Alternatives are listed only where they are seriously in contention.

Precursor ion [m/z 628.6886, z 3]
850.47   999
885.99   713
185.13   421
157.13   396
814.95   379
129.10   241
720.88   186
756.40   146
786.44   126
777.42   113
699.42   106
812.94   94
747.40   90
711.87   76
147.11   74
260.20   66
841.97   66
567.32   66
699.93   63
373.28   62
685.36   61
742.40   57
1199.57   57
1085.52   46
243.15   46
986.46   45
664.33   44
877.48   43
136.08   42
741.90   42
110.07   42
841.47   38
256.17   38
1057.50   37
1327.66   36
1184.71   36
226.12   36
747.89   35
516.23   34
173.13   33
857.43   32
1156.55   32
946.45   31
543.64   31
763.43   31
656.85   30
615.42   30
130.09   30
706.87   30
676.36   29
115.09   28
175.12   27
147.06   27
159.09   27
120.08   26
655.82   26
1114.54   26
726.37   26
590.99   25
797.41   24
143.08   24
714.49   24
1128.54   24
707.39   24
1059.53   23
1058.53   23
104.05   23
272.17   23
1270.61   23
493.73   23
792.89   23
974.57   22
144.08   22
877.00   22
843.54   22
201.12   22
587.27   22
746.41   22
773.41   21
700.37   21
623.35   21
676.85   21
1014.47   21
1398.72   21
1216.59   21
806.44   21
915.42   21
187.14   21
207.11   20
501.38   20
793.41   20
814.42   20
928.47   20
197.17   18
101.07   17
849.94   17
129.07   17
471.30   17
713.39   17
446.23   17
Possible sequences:
- IAAGC[+71.0371]GRPLMEVNKLIK (high, 90%)
Modifications: propionamide on C5; Molecular formula: C82H146N24O22S2; Intensity explained: 67%; Cleavages seen: 14 of 16; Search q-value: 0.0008; From protein: Signal recognition particle protein (ffh, B2UPS9); Position in protein: 400-416; Observed mass: 1883.044 Da; Order not shown by the fragments: G6-R7, M10-E11
Annotation: 101.07 AG-CO internal, 104.05 immonium M, 115.09 AA-CO internal, 129.07 AG internal, 129.10 y1-H2O, 130.09 y1-NH3, 143.08 AA internal, 147.11 y1, 157.13 a2, 185.13 b2, 187.14 y3(2+), 243.15 NK internal, 256.17 b3, 260.20 y2, 373.28 y3, 501.38 y4, 543.64 y14(3+), 567.32 y15(3+), 615.42 y5, 699.42 y12(2+), 714.49 y6, 747.89 b14-NH3(2+), 756.40 b14(2+), 786.44 y13(2+), 797.41 b8, 806.44 y14-NH3(2+), 812.94 b15(2+), 814.95 y14(2+), 841.47 y15-H2O(2+), 841.97 y15-NH3(2+), 850.47 y15(2+), 877.48 y16-NH3(2+), 885.99 y16(2+), 974.57 y8, 1184.71 y10

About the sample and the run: Organism of origin: Akkermansia muciniphila ATCC BAA-835. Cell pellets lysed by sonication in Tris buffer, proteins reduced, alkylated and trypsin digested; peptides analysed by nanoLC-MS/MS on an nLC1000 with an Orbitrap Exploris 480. Sample details: strain: MucT (ATCC BAA-835); material: cells; medium: basal medium; treatment: vehicle control; time: 21 h. Cleaved with trypsin. The instrument was Orbitrap Exploris 480, and the fragmentation method was HCD.